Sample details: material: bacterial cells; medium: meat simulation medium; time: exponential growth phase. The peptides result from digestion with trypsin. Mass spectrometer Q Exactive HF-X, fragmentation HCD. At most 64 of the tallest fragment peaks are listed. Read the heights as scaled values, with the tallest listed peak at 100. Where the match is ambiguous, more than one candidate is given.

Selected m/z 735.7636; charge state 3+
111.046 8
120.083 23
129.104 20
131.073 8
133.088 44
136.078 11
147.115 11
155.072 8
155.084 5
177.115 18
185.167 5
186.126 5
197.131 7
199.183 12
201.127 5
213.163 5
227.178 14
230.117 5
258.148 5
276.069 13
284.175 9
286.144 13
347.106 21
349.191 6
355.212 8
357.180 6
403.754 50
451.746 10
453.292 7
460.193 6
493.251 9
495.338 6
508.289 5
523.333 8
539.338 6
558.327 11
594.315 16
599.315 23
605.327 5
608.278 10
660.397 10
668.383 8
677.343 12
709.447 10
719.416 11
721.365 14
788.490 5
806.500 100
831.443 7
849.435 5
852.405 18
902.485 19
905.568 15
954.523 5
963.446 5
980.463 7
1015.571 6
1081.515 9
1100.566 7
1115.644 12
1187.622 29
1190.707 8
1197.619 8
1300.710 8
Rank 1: TNKPNIYAIGDIVPGLALAHK
Conf.: 0.99
Runners-up: none
Modifications: none; Formula: C101H165N27O28; Precursor error: +16.9 ppm; Explained intensity: 51%; Bonds covered: 12 of 20; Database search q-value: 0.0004; Source protein: Dihydrolipoyl dehydrogenase (lpdA, A0A7Z8G4T7); Residues: 305-325; Species: Carnobacterium divergens; Stretches of unproven order: T1-I6, G10-D11, G15-L16, A17-L18
Fragment assignments: 129.104 = y1-H2O+, 136.078 = Y immonium, 147.115 = y1+, 155.084 = internal-PG, 185.167 = internal-IV-CO, 197.131 = internal-VP, 213.163 = internal-IV, 284.175 = y2+, 286.144 = internal-IGD, 355.212 = y3+, 357.180 = internal-AIGD, 403.754 = y8++, 451.746 = b8++, 453.292 = y9++, 508.289 = b9++, 523.333 = internal-PGLALA, 539.338 = y5+, 594.315 = b11++, 668.383 = b6+, 709.447 = y7+, 806.500 = y8+, 831.443 = b7+, 902.485 = b8+, 905.568 = y9+, 1015.571 = b9+, 1187.622 = b11+, 1190.707 = y12+, 1300.710 = b12+